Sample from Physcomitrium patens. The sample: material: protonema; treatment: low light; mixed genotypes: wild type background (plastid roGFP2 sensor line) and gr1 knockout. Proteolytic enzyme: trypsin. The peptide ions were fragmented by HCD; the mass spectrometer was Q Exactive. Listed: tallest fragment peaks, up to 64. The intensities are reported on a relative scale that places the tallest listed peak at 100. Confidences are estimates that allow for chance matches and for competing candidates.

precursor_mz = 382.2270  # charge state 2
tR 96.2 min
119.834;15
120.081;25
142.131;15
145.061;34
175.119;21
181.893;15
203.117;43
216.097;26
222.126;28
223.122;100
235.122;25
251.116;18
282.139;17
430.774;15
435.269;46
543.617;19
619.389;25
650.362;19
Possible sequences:
1. SGALLFR: good, 85%
2. another sequence or form: speculative, 15%
Molecular formula: C35H58N10O9
Monoisotopic mass: 762.4388 Da
Error: +0.8 ppm
Explained intensity: 35%
Bonds covered: 4 of 6
Measured neutral mass: 762.439 Da
Identified fragments: F immonium 120.081 | b2 145.061 | y1 175.119 | b3 216.097 | y3 435.269 | y5 619.389